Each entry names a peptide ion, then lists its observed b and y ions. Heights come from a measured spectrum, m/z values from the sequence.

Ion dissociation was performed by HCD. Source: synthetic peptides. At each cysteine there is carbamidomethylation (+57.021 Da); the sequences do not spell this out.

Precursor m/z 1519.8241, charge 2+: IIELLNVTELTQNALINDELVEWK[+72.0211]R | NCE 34
175.119 100 y1
227.175 69 b2
356.218 97 b3
375.235 38 y2
469.302 37 b4
561.314 55 y3
690.357 83 y4
1031.552 52 y7
1260.622 87 y9
1373.706 58 y10

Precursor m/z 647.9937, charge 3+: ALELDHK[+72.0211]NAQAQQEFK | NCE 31
147.113 80 y1
185.128 97 b2
294.181 33 y2
314.171 21 b3
423.224 30 y3
475.241 6 y8²⁺
497.254 5 b8²⁺
532.262 2 y9²⁺
532.772 13 b9²⁺
542.282 25 b5
551.282 27 y4
679.341 22 y5
696.349 10 b12²⁺
700.849 20 y11²⁺
750.378 100 y6
758.363 23 y12²⁺
814.905 28 y13²⁺
878.437 10 y7
879.426 31 y14²⁺
935.968 8 y15²⁺
949.474 12 y8
1063.517 21 y9
1064.537 14 b9
1263.633 9 y10

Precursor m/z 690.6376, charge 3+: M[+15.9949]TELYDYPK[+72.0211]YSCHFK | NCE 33
147.113 51 y1
249.090 100 b2
294.181 34 y2
378.133 54 b3
431.240 42 y3
491.217 27 b4
708.816 16 y10²⁺
769.307 28 b6
846.890 6 y12²⁺
932.371 6 b7
1138.535 12 y8

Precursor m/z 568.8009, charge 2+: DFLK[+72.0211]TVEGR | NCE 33
175.119 20 y1
232.140 22 y2
263.103 42 b2
361.183 8 y3
376.187 5 b3
381.211 6 y6²⁺
437.753 6 y7²⁺
460.251 20 y4
561.299 100 y5
576.303 2 b4
677.350 1 b5
761.415 78 y6
874.499 39 y7

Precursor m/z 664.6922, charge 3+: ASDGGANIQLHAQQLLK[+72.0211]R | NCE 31
159.076 96 b2
175.119 100 y1
274.103 18 b3
331.125 16 b4
375.235 34 y2
388.146 9 b5
459.183 2 b6
488.319 23 y3
532.760 5 b11²⁺
533.312 39 y8²⁺
568.278 1 b12²⁺
573.226 6 b7
589.854 22 y9²⁺
601.403 12 y4
653.883 37 y10²⁺
696.337 3 b14²⁺
710.425 63 y11²⁺
729.462 26 y5
767.447 68 y12²⁺
802.965 37 y13²⁺
814.369 1 b9
831.476 32 y14²⁺
857.520 56 y6
859.987 77 y15²⁺
909.479 28 b17²⁺
917.500 88 y16²⁺
928.557 56 y7
961.016 19 y17²⁺
1064.512 2 b11
1065.616 69 y8
1178.700 41 y9
1306.759 32 y10